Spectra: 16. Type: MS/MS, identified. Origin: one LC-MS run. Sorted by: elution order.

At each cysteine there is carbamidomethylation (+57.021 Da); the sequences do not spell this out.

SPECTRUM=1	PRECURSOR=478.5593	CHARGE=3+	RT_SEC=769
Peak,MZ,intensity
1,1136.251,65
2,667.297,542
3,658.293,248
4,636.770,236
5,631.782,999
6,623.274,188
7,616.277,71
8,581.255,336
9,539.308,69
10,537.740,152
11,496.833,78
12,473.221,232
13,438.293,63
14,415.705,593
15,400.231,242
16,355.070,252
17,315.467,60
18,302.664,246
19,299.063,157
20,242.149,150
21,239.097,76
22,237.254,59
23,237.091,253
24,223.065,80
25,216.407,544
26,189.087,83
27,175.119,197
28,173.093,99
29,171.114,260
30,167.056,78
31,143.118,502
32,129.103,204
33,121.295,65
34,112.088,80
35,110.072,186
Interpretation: VATSEDNCRPQR as its M+1 isotope
ID confidence: very strong
Annotation:
y1 175.12
y3 400.23
y6^2 415.71
y7^2 473.22
y8^2 537.74
y9^2 581.26
y10^2 631.78
y11^2 667.30
b2 171.11
y4-17 539.31
y10-17^2 623.27
y11-18^2 658.29
a2 143.12
internal AT 173.09
internal TS 189.09
immonium R-17 112.09

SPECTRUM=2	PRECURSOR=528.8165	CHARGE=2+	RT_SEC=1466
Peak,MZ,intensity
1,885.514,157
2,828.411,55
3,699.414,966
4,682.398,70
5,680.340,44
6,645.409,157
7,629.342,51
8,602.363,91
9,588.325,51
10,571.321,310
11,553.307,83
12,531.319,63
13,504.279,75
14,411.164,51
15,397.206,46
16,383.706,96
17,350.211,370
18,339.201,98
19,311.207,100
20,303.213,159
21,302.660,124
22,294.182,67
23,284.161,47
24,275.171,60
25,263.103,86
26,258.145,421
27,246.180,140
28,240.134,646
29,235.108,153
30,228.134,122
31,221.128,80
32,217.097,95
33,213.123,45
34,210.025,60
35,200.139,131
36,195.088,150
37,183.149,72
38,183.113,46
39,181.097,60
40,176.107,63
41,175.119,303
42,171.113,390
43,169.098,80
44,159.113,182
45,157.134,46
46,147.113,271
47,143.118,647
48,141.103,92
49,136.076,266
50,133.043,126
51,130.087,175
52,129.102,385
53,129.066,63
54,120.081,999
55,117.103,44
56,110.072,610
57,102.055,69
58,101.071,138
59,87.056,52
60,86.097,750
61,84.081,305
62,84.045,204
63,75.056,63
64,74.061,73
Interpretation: GISVPALDRK as its M+1 isotope
ID confidence: very strong
Annotation:
y1 147.11
y2 303.21
y4 531.32
y5 602.36
y6 699.41
y6^2 350.21
y8 885.51
b2 171.11
b3 258.15
y1-18 129.10
y1-17 130.09
b3-18 240.13
b4-18 339.20
a2 143.12
internal PA-28 141.10
internal PA 169.10
internal SVP 284.16
internal PALD 397.21
internal PALDR 553.31
immonium K-17 84.08
immonium L/I 86.10

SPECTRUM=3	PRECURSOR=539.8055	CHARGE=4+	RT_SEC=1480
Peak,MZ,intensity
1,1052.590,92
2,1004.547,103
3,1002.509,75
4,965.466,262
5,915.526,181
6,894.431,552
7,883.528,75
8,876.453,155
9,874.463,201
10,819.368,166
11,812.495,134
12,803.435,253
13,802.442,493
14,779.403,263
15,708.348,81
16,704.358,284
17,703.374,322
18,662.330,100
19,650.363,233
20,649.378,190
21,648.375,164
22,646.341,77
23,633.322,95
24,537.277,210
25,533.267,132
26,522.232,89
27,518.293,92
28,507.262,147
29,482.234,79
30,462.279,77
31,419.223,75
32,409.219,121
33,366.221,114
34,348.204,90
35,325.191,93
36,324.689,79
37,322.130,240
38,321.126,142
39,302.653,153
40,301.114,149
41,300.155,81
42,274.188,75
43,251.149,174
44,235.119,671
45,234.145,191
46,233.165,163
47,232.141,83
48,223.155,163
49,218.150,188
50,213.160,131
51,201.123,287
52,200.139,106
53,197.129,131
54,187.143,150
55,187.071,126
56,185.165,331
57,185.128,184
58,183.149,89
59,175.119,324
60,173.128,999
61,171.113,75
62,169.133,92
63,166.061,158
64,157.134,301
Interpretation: VKPHLVEGSGVHIVGINNASK as its M+1 isotope
ID confidence: strong
Annotation:
y2 234.15
y4 419.22
y5 533.27
y6 646.34
y7 703.37
y8 802.44
y9 915.53
y10 1052.59
b4 462.28
b10 1004.55

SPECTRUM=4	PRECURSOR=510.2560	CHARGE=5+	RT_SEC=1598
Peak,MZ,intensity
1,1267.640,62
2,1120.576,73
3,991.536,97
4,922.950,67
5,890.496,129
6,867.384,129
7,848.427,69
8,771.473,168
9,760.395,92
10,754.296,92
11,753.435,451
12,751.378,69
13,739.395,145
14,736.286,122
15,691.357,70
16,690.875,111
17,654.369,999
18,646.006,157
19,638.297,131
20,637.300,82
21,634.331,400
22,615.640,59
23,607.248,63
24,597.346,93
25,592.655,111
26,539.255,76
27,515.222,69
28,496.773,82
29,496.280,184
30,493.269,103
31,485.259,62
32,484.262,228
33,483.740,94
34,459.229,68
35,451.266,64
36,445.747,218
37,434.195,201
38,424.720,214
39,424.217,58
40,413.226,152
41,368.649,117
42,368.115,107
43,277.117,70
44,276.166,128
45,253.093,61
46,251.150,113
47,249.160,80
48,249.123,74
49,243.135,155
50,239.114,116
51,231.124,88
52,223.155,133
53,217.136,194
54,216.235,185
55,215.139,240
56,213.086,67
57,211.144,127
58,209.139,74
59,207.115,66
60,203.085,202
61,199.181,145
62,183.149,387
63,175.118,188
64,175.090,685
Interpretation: AMLEEKHDDPIFETHVGIAHTR as its M+1 isotope
ID confidence: very strong
Annotation:
y1 175.12
y2 276.17
y3 413.23
y3^2 207.12
y4 484.26
y5 597.35
y6 654.37
y7 753.44
y8 890.50
y8^2 445.75
y9 991.54
y9^2 496.28
y10 1120.58
y11 1267.64
y11^2 634.33
y12^2 690.88
y13^2 739.40
y13^3 493.27
y16^2 922.95
y16^3 615.64
b2 203.09
a2 175.09
internal PI-28 183.15
internal PI 211.14
internal DP 213.09
internal LE-28 215.14
internal TH 239.11
internal LE 243.14
internal FE-28 249.12
internal HD 253.09
internal FE 277.12
internal FETH 515.22

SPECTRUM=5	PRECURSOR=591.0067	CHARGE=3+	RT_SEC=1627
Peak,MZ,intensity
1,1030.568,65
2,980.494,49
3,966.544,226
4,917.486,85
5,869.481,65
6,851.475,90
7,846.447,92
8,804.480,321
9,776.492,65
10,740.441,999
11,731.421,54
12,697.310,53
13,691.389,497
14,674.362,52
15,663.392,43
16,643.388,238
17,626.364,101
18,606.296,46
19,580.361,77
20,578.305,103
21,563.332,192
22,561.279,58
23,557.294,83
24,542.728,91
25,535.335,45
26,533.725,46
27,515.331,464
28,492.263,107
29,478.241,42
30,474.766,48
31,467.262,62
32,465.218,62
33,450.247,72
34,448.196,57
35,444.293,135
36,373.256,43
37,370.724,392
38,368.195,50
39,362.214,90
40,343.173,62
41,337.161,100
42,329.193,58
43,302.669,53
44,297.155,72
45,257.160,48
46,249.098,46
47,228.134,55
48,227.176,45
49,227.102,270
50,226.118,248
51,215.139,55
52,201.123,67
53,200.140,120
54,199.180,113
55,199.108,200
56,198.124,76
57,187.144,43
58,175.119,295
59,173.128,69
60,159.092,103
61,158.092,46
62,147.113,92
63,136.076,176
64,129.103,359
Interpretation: LIQHAQIPEPQAAVVR as its M+1 isotope
ID confidence: very strong
Annotation:
y1 175.12
y3 373.26
y4 444.29
y5 515.33
y6 643.39
y7 740.44
y7^2 370.72
y8 869.48
y9 966.54
b2 227.18
b5 563.33
b6 691.39
b7 804.48
b9 1030.57
y1-17 158.09
y2-17 257.16
y6-17 626.36
y7-17^2 362.21
y8-18 851.48
y9-18^2 474.77
b6-17 674.36
a2 199.18
a5 535.34
a6 663.39
internal PQ-28 198.12
internal PE-28 199.11
internal PQ 226.12
internal PE 227.10
internal PQA 297.16
internal QHA 337.16
internal PQAA 368.20
internal IQHA 450.25
internal QHAQ 465.22
internal PQAAV 467.26

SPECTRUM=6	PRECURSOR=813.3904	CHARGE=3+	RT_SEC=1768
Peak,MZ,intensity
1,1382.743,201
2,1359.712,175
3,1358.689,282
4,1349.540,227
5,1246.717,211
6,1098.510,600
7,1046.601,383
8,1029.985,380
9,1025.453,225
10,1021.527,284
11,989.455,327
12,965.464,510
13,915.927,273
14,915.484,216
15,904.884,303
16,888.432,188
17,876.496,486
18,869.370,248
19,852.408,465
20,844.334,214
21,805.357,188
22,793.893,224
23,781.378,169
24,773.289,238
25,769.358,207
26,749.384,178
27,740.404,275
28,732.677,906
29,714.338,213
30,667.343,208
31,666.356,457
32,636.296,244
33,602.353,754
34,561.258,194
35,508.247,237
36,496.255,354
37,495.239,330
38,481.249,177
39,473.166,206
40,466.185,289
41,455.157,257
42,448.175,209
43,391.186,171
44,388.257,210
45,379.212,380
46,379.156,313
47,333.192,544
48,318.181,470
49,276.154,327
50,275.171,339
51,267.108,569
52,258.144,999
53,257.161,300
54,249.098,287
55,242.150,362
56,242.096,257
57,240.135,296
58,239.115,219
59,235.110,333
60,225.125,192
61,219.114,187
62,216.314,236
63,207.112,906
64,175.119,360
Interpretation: IQHEVEDAEERADQAEQALQK as its M+1 isotope
ID confidence: strong
Annotation:
y2 275.17
y3 388.26
y8 915.48
y14^2 793.89
y16^2 915.93
y17^2 965.46
y18^2 1029.99
y19^2 1098.51
y19^3 732.68
b2 242.15
b3 379.21
b4 508.25
b18^2 1025.45
y2-18 257.16
y2-17 258.14
b2-17 225.13

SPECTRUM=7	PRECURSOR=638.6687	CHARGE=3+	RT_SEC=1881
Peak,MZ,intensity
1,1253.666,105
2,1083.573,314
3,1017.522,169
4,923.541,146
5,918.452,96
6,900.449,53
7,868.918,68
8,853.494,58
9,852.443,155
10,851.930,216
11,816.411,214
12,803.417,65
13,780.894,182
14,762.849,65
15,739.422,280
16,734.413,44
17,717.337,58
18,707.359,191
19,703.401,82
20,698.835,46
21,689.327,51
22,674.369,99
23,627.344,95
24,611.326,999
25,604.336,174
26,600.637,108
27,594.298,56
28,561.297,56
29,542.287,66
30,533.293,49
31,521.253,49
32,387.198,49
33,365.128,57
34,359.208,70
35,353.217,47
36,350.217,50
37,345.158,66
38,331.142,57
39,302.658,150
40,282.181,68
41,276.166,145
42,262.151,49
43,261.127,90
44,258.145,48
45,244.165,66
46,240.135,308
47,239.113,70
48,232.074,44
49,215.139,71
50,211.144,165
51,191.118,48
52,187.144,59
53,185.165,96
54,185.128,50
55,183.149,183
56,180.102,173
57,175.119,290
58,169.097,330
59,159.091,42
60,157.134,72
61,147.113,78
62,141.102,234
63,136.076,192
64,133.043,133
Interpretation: LPAAFCGICALKPTTHR as its M+1 isotope
ID confidence: very strong
Annotation:
y1 175.12
y5 611.33
y6 739.42
y8 923.54
y9 1083.57
y9^2 542.29
y11 1253.67
y11^2 627.34
y12^2 707.36
y13^2 780.89
y14^2 816.41
y15^2 851.93
y16^2 900.45
y16^3 600.64
b2 211.14
b3 282.18
b4 353.22
b7 717.34
y5-17 594.30
a2 183.15
internal PA-28 141.10
internal AL-28 157.13
internal PA 169.10
internal AL 185.13
internal CA 232.07
internal TH 239.11
internal PAA 240.14
internal CGI 331.14
internal ICA 345.16
internal FCG 365.13
immonium C(cam) 133.04

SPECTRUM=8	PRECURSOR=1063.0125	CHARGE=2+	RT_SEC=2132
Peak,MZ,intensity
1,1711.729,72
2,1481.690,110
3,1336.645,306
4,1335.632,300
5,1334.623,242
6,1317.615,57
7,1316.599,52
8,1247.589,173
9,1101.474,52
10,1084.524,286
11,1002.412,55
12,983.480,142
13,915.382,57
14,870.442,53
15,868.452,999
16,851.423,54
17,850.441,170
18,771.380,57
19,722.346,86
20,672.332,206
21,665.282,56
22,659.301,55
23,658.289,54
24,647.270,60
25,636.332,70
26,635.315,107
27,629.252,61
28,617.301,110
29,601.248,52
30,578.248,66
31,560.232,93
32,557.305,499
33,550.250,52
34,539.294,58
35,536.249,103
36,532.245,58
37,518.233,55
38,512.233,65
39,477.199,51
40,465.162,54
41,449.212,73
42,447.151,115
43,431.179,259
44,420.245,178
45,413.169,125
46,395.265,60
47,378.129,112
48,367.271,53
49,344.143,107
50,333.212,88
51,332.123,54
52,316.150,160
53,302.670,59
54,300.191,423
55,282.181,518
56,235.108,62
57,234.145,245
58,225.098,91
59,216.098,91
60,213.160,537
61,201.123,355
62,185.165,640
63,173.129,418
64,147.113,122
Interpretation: VLSIDDFSYTDPVDHSVSK as its M+1 isotope
ID confidence: very strong
Annotation:
y1 147.11
y2 234.15
y3 333.21
y4 420.25
y5 557.31
y6 672.33
y8 868.45
y9 983.48
y10 1084.52
y11 1247.59
y12 1334.62
y13 1481.69
b2 213.16
b3 300.19
y5-18 539.29
y8-18 850.44
y8-17 851.42
y12-18 1316.60
y12-17^2 659.30
b3-18 282.18
b4-18 395.27
a2 185.17
internal LS-28 173.13
internal LS 201.12
internal HS 225.10
internal FS 235.11
internal SID 316.15
internal IDD 344.14
internal DDF 378.13
internal SIDD 431.18
internal PVDH 449.21
internal DDFS 465.16
internal YTDP 477.20
internal PVDHS 536.25
internal PVDHSV 635.32
y12 M+1 1335.63
y12 M+2 1336.65

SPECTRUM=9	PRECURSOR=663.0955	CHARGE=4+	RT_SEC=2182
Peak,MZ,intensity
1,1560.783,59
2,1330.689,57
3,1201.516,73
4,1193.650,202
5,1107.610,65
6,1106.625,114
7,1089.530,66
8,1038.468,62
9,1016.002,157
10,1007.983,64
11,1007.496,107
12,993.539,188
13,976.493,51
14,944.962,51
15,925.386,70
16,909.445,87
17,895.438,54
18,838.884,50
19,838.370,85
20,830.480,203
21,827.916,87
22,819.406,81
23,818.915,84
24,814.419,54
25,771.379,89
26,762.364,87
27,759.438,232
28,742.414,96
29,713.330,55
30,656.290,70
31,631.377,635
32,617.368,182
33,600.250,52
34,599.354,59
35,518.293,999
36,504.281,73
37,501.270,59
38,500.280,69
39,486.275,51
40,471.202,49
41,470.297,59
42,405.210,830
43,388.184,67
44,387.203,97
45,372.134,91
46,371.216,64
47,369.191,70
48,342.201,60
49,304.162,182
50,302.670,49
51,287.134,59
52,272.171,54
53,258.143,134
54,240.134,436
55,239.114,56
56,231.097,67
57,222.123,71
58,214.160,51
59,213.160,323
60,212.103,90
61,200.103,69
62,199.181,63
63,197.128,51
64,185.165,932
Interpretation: LVEKFPNCVETHSLYAQILTER as its M+2 isotope
ID confidence: very strong
Annotation:
y2 304.16
y3 405.21
y4 518.29
y5 631.38
y6 759.44
y7 830.48
y8 993.54
y9 1106.63
y10 1193.65
y13 1560.78
y17^2 1016.00
y18^2 1089.53
b2 213.16
b3 342.20
b4 470.30
b5 617.37
b13^2 771.38
b14^2 827.92
b15^2 909.45
b16^2 944.96
y2-17 287.13
y3-18 387.20
y3-17 388.18
y4-18 500.28
y4-17 501.27
y6-17 742.41
y6-18^2 371.22
y17-17^2 1007.50
b5-18 599.35
b13-18^2 762.36
b14-18^2 818.92
b14-17^2 819.41
a2 185.17
internal AQ 200.10
internal PN 212.10
internal ET 231.10
internal TH 239.11
internal EK-18 240.13
internal EK 258.14
internal PNC 372.13
internal PNCV 471.20
internal VEKF 504.28

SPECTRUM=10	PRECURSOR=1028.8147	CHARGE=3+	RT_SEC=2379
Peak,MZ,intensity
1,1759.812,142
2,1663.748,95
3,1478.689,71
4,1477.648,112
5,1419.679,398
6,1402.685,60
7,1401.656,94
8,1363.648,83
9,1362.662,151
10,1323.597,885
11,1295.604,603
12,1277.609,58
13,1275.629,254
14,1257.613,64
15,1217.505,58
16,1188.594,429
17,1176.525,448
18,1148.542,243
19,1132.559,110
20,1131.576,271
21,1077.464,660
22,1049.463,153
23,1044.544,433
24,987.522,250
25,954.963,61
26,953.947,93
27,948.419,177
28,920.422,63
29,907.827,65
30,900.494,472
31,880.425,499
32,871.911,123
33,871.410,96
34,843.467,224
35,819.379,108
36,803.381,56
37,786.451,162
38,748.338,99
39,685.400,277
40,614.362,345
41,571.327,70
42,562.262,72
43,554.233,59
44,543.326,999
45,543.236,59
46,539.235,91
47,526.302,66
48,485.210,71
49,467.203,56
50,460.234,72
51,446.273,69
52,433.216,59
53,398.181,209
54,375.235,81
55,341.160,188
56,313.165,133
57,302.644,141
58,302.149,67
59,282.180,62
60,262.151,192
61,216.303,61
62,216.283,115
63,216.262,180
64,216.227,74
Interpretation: FEREWAEEVFPGWGSSGSGSGGTAAPALSR as its M+2 isotope
ID confidence: very strong
Annotation:
y2 262.15
y3 375.24
y4 446.27
y5 543.33
y6 614.36
y7 685.40
y8 786.45
y9 843.47
y10 900.49
y11 987.52
y12 1044.54
y13 1131.58
y14 1188.59
y15 1275.63
y16 1362.66
y17 1419.68
y18^2 803.38
y20^2 880.43
y21^2 953.95
b3 433.22
b4 562.26
b5 748.34
b6 819.38
b7 948.42
b8 1077.46
b8^2 539.24
b9 1176.53
b10 1323.60
b13 1663.75
y5-17 526.30
y15-18 1257.61
y17-18 1401.66
y20-18^2 871.41
y20-17^2 871.91
a7 920.42
a8 1049.46
a9 1148.54
a10 1295.60
internal PAL 282.18
internal FPG 302.15
internal PGW 341.16
internal PGWG 398.18

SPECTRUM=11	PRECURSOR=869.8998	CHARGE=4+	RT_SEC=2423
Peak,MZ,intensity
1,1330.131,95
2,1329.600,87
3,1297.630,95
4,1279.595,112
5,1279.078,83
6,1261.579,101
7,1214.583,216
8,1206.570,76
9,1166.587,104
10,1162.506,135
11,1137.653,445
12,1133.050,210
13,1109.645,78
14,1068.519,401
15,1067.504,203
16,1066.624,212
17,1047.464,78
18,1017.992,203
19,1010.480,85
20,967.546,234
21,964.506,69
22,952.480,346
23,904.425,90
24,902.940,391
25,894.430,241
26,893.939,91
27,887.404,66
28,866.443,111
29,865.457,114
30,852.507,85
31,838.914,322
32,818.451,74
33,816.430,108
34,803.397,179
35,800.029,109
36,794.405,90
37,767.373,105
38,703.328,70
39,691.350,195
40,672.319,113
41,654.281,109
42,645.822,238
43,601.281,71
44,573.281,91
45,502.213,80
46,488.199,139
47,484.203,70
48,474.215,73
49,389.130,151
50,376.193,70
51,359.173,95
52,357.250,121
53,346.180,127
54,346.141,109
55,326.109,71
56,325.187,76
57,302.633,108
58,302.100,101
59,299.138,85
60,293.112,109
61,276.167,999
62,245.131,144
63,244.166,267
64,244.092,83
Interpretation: MLNNNETTEYETMVQASLDKLNEDGSRDTR as its M+2 isotope
ID confidence: strong
Close rivals: MLNN(+0.98)NETTEYETMVQASLDKLNEDGSRDTR as its M+1 isotope [very weak]; MLNNN(+0.98)ETTEYETMVQASLDKLNEDGSRDTR as its M+1 isotope [very weak]
The 1 Da shift has two readings: isotope or deamidation.
Annotation, taking the likeliest candidate:
y2 276.17
y6 691.35
y6^2 346.18
y11^2 645.82
y12^2 703.33
y14^2 803.40
y15^2 838.91
y16^2 902.94
y17^2 952.48
y18^2 1017.99
y19^2 1068.52
y20^2 1133.05
y21^2 1214.58
y22^2 1279.08
y23^2 1329.60
b2 245.13
b3 359.17
y14-18^2 794.41
y16-18^2 893.94
y16-17^2 894.43
b22-18^2 1261.58
internal NE 244.09
internal EY 293.11
internal EDG 302.10
internal EDGS 389.13

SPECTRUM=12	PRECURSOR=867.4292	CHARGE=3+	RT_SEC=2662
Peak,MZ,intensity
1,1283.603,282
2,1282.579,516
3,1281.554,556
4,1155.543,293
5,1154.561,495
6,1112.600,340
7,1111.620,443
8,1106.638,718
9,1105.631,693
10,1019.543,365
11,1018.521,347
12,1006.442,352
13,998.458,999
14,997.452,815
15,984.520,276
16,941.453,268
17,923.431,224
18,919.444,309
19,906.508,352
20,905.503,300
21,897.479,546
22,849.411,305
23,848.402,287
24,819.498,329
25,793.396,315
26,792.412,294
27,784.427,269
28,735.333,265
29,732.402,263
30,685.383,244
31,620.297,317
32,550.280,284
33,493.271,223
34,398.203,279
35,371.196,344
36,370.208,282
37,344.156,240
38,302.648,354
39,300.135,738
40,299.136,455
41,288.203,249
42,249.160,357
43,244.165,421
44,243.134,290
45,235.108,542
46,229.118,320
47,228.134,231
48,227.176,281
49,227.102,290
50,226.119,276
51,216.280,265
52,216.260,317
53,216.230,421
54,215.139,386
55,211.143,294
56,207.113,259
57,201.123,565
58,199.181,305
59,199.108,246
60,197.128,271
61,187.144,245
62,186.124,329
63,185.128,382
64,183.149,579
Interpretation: RSSAMMLNDPYTIVVALDQSTER as its M+3 isotope
ID confidence: strong
Annotation:
y5 620.30
y6 735.33
y7 848.40
y8 919.44
y9 1018.52
b9 1006.44
y7 M+1 849.41

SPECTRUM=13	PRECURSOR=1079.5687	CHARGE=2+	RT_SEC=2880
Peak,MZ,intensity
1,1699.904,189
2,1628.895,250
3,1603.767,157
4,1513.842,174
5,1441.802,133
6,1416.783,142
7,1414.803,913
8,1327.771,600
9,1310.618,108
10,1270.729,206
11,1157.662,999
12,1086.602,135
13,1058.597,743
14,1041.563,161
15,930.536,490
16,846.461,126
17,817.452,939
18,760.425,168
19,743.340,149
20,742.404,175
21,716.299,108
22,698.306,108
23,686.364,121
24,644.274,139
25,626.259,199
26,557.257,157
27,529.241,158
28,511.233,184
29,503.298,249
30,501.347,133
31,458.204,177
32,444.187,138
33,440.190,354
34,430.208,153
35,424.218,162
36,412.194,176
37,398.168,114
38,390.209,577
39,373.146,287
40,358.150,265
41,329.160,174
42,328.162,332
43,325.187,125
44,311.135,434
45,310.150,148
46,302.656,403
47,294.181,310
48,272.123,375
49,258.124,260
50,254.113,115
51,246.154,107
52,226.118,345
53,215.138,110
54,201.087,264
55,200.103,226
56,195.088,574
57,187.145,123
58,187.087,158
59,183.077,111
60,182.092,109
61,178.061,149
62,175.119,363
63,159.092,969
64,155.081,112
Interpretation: EAAWADVSGIVQLGGTVIGSAR as its M+1 isotope
ID confidence: very strong
Annotation:
y1 175.12
y2 246.15
y4 390.21
y5 503.30
y8 760.43
y9 817.45
y10 930.54
y11 1058.60
y12 1157.66
y14 1327.77
y15 1414.80
y17 1628.90
b2 201.09
b3 272.12
b4 458.20
b5 529.24
b6 644.27
b7 743.34
y11-17 1041.56
b2-18 183.08
b3-18 254.11
b4-18 440.19
b5-18 511.23
b6-18 626.26
a4 430.21
internal AW 258.12
internal AAW 329.16
internal AWAD 444.19
immonium W 159.09

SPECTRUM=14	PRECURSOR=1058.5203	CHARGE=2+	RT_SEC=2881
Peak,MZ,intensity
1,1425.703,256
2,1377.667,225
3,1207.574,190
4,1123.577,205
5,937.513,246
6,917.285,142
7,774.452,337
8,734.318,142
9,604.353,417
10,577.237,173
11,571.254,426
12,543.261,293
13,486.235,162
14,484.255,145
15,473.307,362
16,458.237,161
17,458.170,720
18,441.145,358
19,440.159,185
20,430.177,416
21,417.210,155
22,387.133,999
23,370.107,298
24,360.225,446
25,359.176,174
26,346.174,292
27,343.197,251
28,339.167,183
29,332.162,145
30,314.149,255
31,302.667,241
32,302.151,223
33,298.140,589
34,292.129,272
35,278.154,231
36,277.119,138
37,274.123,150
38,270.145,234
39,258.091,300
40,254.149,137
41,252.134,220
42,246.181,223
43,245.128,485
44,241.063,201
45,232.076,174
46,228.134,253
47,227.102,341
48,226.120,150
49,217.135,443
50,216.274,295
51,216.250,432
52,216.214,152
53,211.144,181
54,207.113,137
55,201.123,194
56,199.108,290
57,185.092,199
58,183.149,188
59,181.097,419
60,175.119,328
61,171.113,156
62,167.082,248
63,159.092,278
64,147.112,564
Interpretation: FPTACLSNTWYGIMLNVK as its M+1 isotope
ID confidence: strong
Annotation:
y1 147.11
y2 246.18
y3 360.23
y4 473.31
y5 604.35
y7 774.45
y8 937.51
y9 1123.58
y12 1425.70
b2 245.13
b3 346.17
b4 417.21
b5 577.24
y3-17 343.20
a2 217.14
internal PTA-18 252.13
internal PTA 270.15
internal GIM 302.15
internal MLN 359.18
internal PTAC 430.18
internal PTACL 543.26
immonium W 159.09

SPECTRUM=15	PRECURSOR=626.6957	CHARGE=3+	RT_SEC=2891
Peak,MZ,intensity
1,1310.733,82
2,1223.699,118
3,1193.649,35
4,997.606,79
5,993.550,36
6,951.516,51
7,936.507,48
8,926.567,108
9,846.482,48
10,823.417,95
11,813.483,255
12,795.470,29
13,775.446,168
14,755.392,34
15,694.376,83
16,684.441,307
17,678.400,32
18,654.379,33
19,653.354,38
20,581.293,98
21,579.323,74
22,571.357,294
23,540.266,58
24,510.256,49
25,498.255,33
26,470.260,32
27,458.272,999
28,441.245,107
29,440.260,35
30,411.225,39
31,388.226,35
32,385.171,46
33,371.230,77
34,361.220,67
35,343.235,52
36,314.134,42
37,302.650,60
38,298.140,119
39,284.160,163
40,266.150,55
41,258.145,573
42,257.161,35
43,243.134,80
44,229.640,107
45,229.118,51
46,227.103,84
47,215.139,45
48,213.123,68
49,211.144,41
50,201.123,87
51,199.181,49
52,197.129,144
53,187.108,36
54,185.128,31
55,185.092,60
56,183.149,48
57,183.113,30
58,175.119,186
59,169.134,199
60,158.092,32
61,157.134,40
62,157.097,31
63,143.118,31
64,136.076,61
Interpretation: SGLLPVSPEALELLPSVR as its M+1 isotope
ID confidence: very strong
Annotation:
y1 175.12
y3 361.22
y4 458.27
y4^2 229.64
y5 571.36
y6 684.44
y7 813.48
y8 926.57
y9 997.61
y11 1223.70
y12 1310.73
b3 258.15
b4 371.23
b7 654.38
b10 951.52
b12 1193.65
y1-17 158.09
y2-17 257.16
y4-18 440.26
y4-17 441.25
y7-18 795.47
a4 343.24
internal SP-28 157.10
internal AL-28 157.13
internal PV-28 169.13
internal LP-28 183.15
internal SP 185.09
internal AL 185.13
internal VS 187.11
internal PV 197.13
internal LP 211.14
internal LE-28 215.14
internal PE 227.10
internal LE 243.13
internal PVS-18 266.15
internal PVS 284.16
internal PEA 298.14
internal SPE 314.13
internal SPEA 385.17
internal PEAL 411.23
internal PVSPE 510.26
internal PEALE 540.27
internal PVSPEA 581.29
internal PEALEL 653.35

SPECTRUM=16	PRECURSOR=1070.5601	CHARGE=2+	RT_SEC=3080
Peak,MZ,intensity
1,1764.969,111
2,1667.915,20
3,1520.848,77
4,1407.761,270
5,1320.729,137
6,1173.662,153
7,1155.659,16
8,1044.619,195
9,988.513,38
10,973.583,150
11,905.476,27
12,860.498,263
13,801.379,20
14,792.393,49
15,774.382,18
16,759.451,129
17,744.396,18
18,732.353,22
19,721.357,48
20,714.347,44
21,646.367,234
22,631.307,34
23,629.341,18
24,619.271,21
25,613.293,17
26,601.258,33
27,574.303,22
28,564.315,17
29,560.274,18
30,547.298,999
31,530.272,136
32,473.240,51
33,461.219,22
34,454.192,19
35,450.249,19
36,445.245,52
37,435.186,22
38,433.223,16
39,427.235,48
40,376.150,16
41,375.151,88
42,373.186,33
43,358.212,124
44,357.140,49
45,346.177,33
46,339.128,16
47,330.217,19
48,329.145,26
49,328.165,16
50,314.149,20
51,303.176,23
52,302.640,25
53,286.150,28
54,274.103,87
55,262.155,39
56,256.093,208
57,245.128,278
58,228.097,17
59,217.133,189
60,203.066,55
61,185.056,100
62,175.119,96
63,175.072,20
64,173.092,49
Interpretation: DSATPFLSFEALTLVPFQR as its M+1 isotope
ID confidence: very strong
Annotation:
y1 175.12
y2 303.18
y3 450.25
y4 547.30
y5 646.37
y6 759.45
y7 860.50
y8 973.58
y9 1044.62
y10 1173.66
y11 1320.73
y12 1407.76
y13 1520.85
y14 1667.92
y15 1764.97
b2 203.07
b3 274.10
b4 375.15
b6 619.27
b7 732.35
y2-17 286.15
y3-17 433.22
y4-17 530.27
y5-17 629.34
y10-18 1155.66
b2-18 185.06
b3-18 256.09
b4-18 357.14
b5-18 454.19
b6-18 601.26
b7-18 714.35
b8-18 801.38
a2 175.07
internal AT 173.09
internal PF-28 217.13
internal PF 245.13
internal TPF-18 328.17
internal TPF 346.18
internal PFL 358.21
internal PFQ 373.19
internal SFEA 435.19
internal PFLS 445.25
internal PFLSFE 721.36

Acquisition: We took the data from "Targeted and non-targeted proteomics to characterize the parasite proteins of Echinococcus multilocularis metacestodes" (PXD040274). The sample derives from Echinococcus multilocularis. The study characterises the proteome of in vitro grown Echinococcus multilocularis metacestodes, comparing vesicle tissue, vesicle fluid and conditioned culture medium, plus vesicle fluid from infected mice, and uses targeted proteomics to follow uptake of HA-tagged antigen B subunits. The sample: material: metacestode vesicle tissue; method: nanoLC C18, Q Exactive, data-dependent label-free. Proteins were digested with trypsin. The data were collected using HCD fragmentation.